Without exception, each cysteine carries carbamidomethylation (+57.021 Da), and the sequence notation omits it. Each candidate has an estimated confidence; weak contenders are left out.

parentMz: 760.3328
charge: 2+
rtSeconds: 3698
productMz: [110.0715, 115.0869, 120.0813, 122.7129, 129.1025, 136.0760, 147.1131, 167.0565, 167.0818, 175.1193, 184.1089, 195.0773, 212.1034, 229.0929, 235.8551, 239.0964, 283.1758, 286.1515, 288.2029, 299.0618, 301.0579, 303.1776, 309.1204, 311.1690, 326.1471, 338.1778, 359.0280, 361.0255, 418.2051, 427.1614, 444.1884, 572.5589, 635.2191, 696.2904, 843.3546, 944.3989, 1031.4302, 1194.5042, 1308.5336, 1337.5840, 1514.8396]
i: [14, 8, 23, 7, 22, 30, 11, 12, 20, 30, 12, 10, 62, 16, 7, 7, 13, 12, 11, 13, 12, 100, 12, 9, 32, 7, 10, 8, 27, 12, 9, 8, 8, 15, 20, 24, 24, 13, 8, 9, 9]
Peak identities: 120.0813: imm. F; 136.0760: imm. Y; 175.1193: y1; 184.1089: a2; 195.0773: b2-NH3; 212.1034: b2; 229.0929: int NN; 286.1515: y2-NH3; 303.1776: y2; 309.1204: b3-NH3; 326.1471: b3; 418.2051: y3; 696.2904: y5; 843.3546: y6; 944.3989: y7; 1031.4302: y8; 1194.5042: y9; 1308.5336: y10
Candidate: PNNYSTFYDDQR
Estimated probability: 0.99
Molecular formula: C66H90N18O24; Calculated mass: 1518.6375 Da; Precursor mass error: +8.9 ppm; Explained intensity: 66%; Bond coverage: 9 of 11; Protein: FK506-binding protein 15 (FKBP15, Q5T1M5); Organism: Homo sapiens; Observed mass: 1518.651 Da

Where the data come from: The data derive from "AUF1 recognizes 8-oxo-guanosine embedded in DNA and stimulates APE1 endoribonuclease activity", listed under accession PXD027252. Derived from Homo sapiens. Proteins were cut into peptides with trypsin. Spectra from Q Exactive, fragmentation method HCD.